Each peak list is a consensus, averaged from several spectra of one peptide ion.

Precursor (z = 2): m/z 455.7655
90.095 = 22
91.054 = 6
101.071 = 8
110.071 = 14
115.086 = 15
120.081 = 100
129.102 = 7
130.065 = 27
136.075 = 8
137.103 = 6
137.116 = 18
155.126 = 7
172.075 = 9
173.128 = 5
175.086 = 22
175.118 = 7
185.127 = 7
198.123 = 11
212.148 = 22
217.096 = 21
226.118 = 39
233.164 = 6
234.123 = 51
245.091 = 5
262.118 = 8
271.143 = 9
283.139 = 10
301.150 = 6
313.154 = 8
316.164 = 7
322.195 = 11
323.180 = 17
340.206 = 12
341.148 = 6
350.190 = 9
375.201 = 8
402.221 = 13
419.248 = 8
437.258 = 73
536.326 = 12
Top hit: NFLVPQGK(+8)
Chance of being right: 99%
PTMs: a heavy SILAC label on K8 | Elemental formula: C36[13C]6H67N9[15N]2O11 | Calculated monoisotopic mass: 909.5164 Da | Backbone bonds with an ion: 6 of 7 | Protein match: Large ribosomal subunit protein bL9 (rplI, P0A7R1) | Position in protein: 28-35 | Taxon: Escherichia coli
Marked peaks: imm(Q) at 101.071 | imm(F) at 120.081 | y1-H2O at 137.116 | y1 at 155.126 | int. PQ-CO at 198.123 | y2 at 212.148 | int. PQ at 226.118 | a2 at 234.123 | b2-NH3 at 245.091 | b2 at 262.118 | int. PQG at 283.139 | y3-H2O at 322.195 | y3-NH3 at 323.180 | y3 at 340.206 | b3 at 375.201 | y4-H2O at 419.248 | y4 at 437.258 | y5 at 536.326

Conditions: Sample organism: Escherichia coli. Fragmented by HCD.